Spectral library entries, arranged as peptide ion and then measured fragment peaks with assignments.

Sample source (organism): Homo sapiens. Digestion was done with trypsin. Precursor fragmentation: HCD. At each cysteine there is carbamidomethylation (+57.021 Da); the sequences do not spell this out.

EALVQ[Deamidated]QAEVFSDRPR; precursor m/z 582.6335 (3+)
155.08	8	?
173.09	12	a2
175.12	2	y1
183.08	11	b2-18
185.17	15	LV-28 internal
201.09	19	b2
201.12	4	VQ[Deamidated]-28 internal
213.16	6	LV internal
214.64	2	y3^2+
229.12	9	VQ[Deamidated] internal
240.10	4	?
254.16	3	y2-18
258.11	2	Q[Deamidated]Q internal
268.17	10	?
272.17	8	y2
284.01	2	?
296.16	24	b3-18
300.15	3	AEV internal
311.14	3	?
314.17	10	b3
315.04	7	?
342.20	2	LVQ[Deamidated] internal
357.18	2	VQ[Deamidated]Q internal
367.23	26	?
385.24	2	?
389.20	2	y6^2+
389.99	2	?
395.23	15	b4-18
396.24	3	?
411.25	2	y3-17
421.96	3	?
428.27	29	y3
438.74	7	y7^2+
440.18	3	?
464.94	3	?
471.99	2	?
478.24	2	y12^3+
496.99	2	?
503.26	5	y8^2+
538.78	19	y9^2+
557.26	2	?
566.43	4	?
572.84	2	?
593.80	8	y10-18^2+
594.30	11	y10-17^2+
602.81	30	y10^2+
613.30	3	y5-17
614.42	3	?
630.33	2	y5
649.81	5	?
658.32	23	y11-18^2+
666.84	10	?
667.33	100	y11^2+
698.86	2	?
699.36	2	?
716.37	4	?
716.86	38	y12^2+
742.48	2	?
760.37	4	y6-17
772.91	2	?
773.41	16	y13^2+
777.39	2	?
809.43	2	?
906.39	2	?
Conf.: very likely

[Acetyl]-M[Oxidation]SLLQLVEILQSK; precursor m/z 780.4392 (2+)
187.14	64	?
195.07	33	?
215.14	16	EI-28 internal
234.14	18	y2
241.06	27	?
243.13	14	EI internal
259.07	61	b2-18
277.08	26	b2
326.17	14	?
342.21	13	?
354.15	21	?
356.02	13	?
362.17	40	a3
372.16	67	b3-18
390.17	100	b3
475.29	39	y4
476.30	12	?
503.25	12	b4
588.38	18	y5
618.27	14	?
630.79	19	?
631.31	16	b5
684.19	12	?
696.42	14	?
717.41	23	y6
718.43	13	?
729.71	11	?
730.31	16	?
744.38	17	?
748.12	15	?
752.01	13	?
764.57	12	?
778.39	28	?
797.05	12	?
812.80	12	?
816.49	40	y7
818.89	12	?
820.48	19	?
826.60	17	?
827.73	12	?
847.41	11	?
856.95	13	?
871.41	13	?
873.77	13	?
882.77	15	?
886.22	11	?
927.37	19	?
928.29	18	?
929.57	44	y8
930.24	14	?
931.65	12	?
935.03	12	?
944.98	18	?
947.95	13	?
996.98	12	?
1040.61	20	y9-17
1057.62	73	y9
1062.63	11	?
1167.08	19	?
1167.56	33	?
1170.70	62	y10
1171.70	79	y10 isotope
1222.57	12	?
1284.80	23	?
Conf.: near certain

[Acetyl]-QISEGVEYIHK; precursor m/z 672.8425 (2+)
101.07	3	imm Q
102.05	6	imm E
110.07	8	imm H
126.05	8	?
129.07	2	?
129.10	5	y1-18
130.09	2	y1-17
136.08	4	imm Y
143.08	12	a1
147.11	7	y1
171.08	3	b1
197.13	4	?
214.15	3	?
217.08	4	SE internal
221.13	16	?
238.15	8	?
239.14	28	?
242.15	2	?
249.12	5	?
256.16	35	a2
266.14	4	?
266.17	4	?
267.13	8	b2-17
274.10	4	SEG internal
284.16	8	b2
284.17	22	y2
308.17	2	?
318.14	2	?
336.15	6	?
354.17	3	b3-17
397.25	6	y3
423.22	2	y7^2+
465.19	3	?
482.22	2	b4-18
531.27	6	y9^2+
540.23	3	b5-17
543.27	3	?
560.32	9	y4
597.28	3	?
628.34	3	?
643.32	4	?
646.32	3	?
654.83	22	?
663.84	14	precursor-18^2+
689.36	14	y5
699.35	3	?
747.27	2	?
778.37	3	?
788.43	6	y6
824.45	3	?
845.45	31	y7
887.44	3	?
912.40	2	?
915.41	5	?
933.42	2	?
940.45	2	?
941.48	6	?
956.47	2	y8-18
974.49	15	y8
1025.50	4	?
1043.51	9	b9-18
1061.52	100	b9
1103.53	4	?
1174.61	8	y10
Conf.: near certain

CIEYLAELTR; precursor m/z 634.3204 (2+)
102.06	4	imm E
110.07	5	?
120.08	16	?
129.10	11	?
130.09	7	?
133.04	13	a1
136.08	11	imm Y
138.05	14	?
147.11	8	?
155.08	4	?
155.12	6	?
157.10	3	?
158.09	2	y1-17
159.09	2	?
161.04	8	?
175.12	18	y1
178.05	3	?
183.11	4	?
197.13	2	LT-18 internal
201.09	2	AE internal
201.11	10	?
201.12	3	?
202.05	2	?
210.03	3	?
215.14	4	LT internal
219.08	3	?
219.15	4	?
228.12	5	?
229.10	9	?
243.13	4	IE internal
246.13	100	a2
248.12	2	?
259.14	4	y2-17
265.12	2	EY-28 internal
274.12	18	b2
276.17	4	y2
277.15	2	YL internal
293.11	3	EY internal
314.17	5	LAE internal
334.11	3	?
344.04	3	?
372.22	2	y3-17
389.25	9	y3
403.17	14	b3
459.22	2	?
477.23	3	EYLA internal
499.32	3	?
502.34	4	?
504.30	2	?
518.29	5	y4
589.33	21	y5
598.90	3	?
599.33	2	?
616.36	4	?
617.35	3	?
672.44	4	?
702.41	20	y6
786.48	5	?
865.48	27	y7
976.51	8	y8-18
994.52	45	y8
1048.58	3	?
1107.61	3	y9
1108.60	3	?
Conf.: near certain

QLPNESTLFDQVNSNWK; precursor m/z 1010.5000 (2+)
120.08	8	imm F
124.57	5	?
129.07	19	?
129.10	10	y1-18
130.09	7	y1-17
136.08	5	?
138.06	6	?
141.07	7	?
147.11	7	y1
147.70	5	?
159.09	24	imm W
167.08	8	?
169.13	7	?
175.12	5	?
184.11	10	PN-28 internal
196.14	34	?
197.13	53	?
212.10	92	PN internal
214.16	87	a2
224.14	24	b2-18
242.15	26	b2
244.09	19	NE internal
288.20	6	?
313.15	10	?
324.12	9	?
331.12	6	NES internal
333.19	31	y2
341.15	100	PNE internal
393.14	7	?
410.17	12	?
428.18	11	PNES internal
430.21	6	y3-17
447.23	25	y3
511.22	10	?
529.23	6	?
531.07	5	?
534.27	31	y4
535.26	7	?
565.26	20	b5-17
624.30	9	?
631.27	6	y5-17
648.32	44	y5
649.31	11	?
747.37	11	y6
796.44	6	?
858.42	8	y7-17
859.41	7	?
875.44	27	y7
904.42	7	?
973.44	8	y8-17
990.46	30	y8
991.45	12	?
1137.53	36	y9
1138.51	25	?
1250.61	23	y10
1438.69	8	y12
1525.86	6	?
1778.81	6	y15
1779.82	7	y15 isotope
Conf.: very likely

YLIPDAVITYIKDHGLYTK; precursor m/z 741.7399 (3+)
102.06	3	?
110.07	5	imm H
115.09	3	?
120.08	15	?
129.10	21	y1-18
130.07	4	?
136.08	59	imm Y
147.11	5	y1
167.06	11	?
171.11	3	AV internal
173.13	3	?
175.12	9	?
183.15	17	IP-28 internal
185.09	5	PD-28 internal
211.14	5	IP internal
213.09	11	PD internal
225.04	3	?
229.12	4	?
248.16	4	y2
249.16	94	a2
277.15	100	b2
284.12	31	PDA internal
299.06	23	?
326.17	12	IPD internal
355.07	3	?
355.20	10	?
359.03	10	?
383.19	30	PDAV internal
411.22	5	y3
466.24	3	?
468.28	4	?
496.27	12	PDAVI internal
579.31	3	?
611.99	11	y16^3+
619.81	4	?
628.82	33	?
669.85	4	y11^2+
692.87	15	?
693.36	9	?
718.38	13	y6
726.39	4	y12^2+
726.90	9	?
738.90	3	?
776.42	3	?
811.44	9	y14^2+
815.39	4	y7-18
833.41	5	y7
835.43	3	?
868.95	3	y15^2+
908.47	10	y16-18^2+
917.49	60	y16^2+
931.46	14	?
961.50	9	y8
974.02	4	y17^2+
974.53	8	y17^2+ isotope
1046.49	14	?
1074.57	9	y9
1237.64	9	y10
1256.64	3	?
1338.70	15	y11
1339.69	8	?
1451.75	14	?
1452.77	5	?
1502.31	4	?
Conf.: near certain